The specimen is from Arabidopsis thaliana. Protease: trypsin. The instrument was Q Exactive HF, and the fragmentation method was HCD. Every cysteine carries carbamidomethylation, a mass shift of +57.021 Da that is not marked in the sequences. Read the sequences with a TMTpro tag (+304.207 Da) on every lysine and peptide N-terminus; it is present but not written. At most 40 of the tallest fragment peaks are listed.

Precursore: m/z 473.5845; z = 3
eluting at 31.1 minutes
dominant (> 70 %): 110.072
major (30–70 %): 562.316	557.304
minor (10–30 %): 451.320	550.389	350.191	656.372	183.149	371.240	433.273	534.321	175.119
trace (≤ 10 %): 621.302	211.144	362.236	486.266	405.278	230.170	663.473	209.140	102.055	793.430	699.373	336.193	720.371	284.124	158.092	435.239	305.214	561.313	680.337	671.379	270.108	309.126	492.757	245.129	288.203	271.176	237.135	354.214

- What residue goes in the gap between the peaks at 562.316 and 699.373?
  Subtraction gives 137.057, which matches the residue mass of histidine (H) (137.059).

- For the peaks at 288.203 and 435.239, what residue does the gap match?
  It works out to 147.036, which fits methionine (M) with oxidation (residue mass 147.035).

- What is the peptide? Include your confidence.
  1) GAEHVADM(ox)LR, 99%

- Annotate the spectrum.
  y1	175.119
y2	288.203
y3	435.239
y5	621.302
y6	720.371
b1	362.236
b2	433.273
b3	562.316
b4	699.373
b4(2+)	350.191
b7(2+)	492.757
y1-NH3	158.092
y2-NH3	271.176
y3-CH4SO	371.240
y4-CH4SO	486.266
y5-CH4SO	557.304
y6-CH4SO	656.372
y7-CH4SO	793.430
a2	405.278
a3	534.321
a4	671.379
int HV-CO	209.140
int HV	237.135
Imm-E	102.055
Imm-H	110.072
cleaved tag	305.214

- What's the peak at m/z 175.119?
  mz=175.119; ion=y1; description=the last residue (R), charge 1+

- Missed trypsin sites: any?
  No site was missed.